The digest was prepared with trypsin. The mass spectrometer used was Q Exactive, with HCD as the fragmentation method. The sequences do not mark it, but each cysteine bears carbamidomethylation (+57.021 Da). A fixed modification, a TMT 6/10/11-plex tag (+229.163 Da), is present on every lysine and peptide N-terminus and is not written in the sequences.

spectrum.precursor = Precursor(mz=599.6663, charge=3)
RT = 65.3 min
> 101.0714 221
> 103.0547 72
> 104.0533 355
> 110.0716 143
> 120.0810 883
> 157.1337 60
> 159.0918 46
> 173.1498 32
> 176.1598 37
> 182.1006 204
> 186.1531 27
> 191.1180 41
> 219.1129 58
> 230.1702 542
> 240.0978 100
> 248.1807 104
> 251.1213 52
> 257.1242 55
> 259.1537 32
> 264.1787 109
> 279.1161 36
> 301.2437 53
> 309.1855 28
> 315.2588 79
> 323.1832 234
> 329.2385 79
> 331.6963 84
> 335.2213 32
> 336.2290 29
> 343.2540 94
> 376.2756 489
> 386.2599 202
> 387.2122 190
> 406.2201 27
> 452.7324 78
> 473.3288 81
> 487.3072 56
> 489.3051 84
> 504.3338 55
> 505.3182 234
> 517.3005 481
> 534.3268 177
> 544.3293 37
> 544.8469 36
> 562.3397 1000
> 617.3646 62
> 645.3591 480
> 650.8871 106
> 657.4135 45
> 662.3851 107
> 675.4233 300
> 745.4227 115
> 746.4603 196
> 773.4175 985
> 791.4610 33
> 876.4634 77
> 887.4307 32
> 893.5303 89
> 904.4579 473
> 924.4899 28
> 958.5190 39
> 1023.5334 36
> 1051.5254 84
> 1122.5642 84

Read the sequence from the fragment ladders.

Neutral mass 1795.977 Da (precursor m/z 599.6663, 3+).

y ladder (C-terminus first), start = water + proton (19.018):
y1 376.2756: +357.2578 = K(+229.16)
y2 505.3182: +129.0426 = E
y3 562.3397: +57.0215 = G
y4 675.4233: +113.0836 = L/I
y5 746.4603: +71.0370 = A
y6 893.5303: +147.0700 = F
Going from the last y ion to the whole peptide (MH+): 903.45 = a gap of unknown composition

For the b series, read from the N-terminus and start from a proton (1.007):
b1 329.2385: +328.2312 = V with the terminal +229.16
b2 386.2599: +57.0214 = G
b3 517.3005: +131.0406 = M
b4 645.3591: +128.0586 = Q
b5 773.4175: +128.0584 = Q
b6 904.4579: +131.0404 = M
b7 1051.5254: +147.0675 = F
b8 1122.5642: +71.0388 = A

The match is the peptide VGMQQMFALGEK. Its calculated mass is 1795.973 Da. Telling L from I takes more than these masses.

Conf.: 0.99
Identified fragments:
562.3397  y3
773.4175  b5
120.0810  Imm-F
230.1702  whole tag
376.2756  y1
517.3005  b3
645.3591  b4
904.4579  b6
104.0533  Imm-M
675.4233  y4
505.3182  y2
101.0714  Imm-Q
386.2599  b2
746.4603  y5
745.4227  a5
893.5303  y6
1051.5254  b7
489.3051  a3
1122.5642  b8
329.2385  b1
876.4634  a6
617.3646  a4
219.1129  int. FA
487.3072  y2-H2O
257.1242  int. QQ
301.2437  a1
251.1213  int. MF-CO
657.4135  y4-H2O
191.1180  int. FA-CO
544.3293  y3-H2O
279.1161  int. MF
1023.5334  a7
887.4307  b6-NH3